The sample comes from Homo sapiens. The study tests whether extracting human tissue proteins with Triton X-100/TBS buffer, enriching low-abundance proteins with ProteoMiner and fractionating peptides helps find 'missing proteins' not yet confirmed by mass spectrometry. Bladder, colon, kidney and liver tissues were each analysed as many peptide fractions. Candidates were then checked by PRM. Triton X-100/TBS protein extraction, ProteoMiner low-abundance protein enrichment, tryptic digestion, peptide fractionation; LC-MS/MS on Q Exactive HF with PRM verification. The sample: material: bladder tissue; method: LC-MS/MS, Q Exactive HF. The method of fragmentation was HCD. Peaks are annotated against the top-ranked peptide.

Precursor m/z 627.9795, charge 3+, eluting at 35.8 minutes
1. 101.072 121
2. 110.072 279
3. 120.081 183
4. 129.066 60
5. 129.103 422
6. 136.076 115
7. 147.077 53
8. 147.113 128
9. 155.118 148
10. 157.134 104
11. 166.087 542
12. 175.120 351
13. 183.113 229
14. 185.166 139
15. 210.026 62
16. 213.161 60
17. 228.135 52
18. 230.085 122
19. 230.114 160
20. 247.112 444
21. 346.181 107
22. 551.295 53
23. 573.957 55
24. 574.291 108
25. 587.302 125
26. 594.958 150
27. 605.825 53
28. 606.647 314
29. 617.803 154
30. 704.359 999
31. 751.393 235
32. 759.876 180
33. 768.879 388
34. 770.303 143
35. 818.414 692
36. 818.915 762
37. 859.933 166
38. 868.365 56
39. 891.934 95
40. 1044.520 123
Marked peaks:
- imm H, 110.072
- imm F, 120.081
- y1, 175.120
- b2-64, 183.113
- b2, 247.112
- b3, 346.181
- y9^2, 587.302
- y14^3, 594.958
- precursor-64^3, 606.647
- y11^2, 704.359
- y6, 751.393
- y12-18^2, 759.876
- y12^2, 768.879
- y13^2, 818.414
- y13^2 M+1, 818.915
- y14-64^2, 859.933
- y14^2, 891.934
Proposed sequence: VM[Oxidation]VEPHRHEGVFIC[Carbamidomethyl]R
Posterior probability: 99%
Competing matches: nothing close
PTMs: oxidation on M2 and carbamidomethylation on C14
Formula: C81H128N26O22S2
Precursor mass error: +1.5 ppm
Matched intensity: 65%
Cleavages seen: 7 of 14
Species: Homo sapiens
Precursor neutral mass: 1880.917 Da
Order not shown by the fragments: P5-H6, R7-E9, G10-C14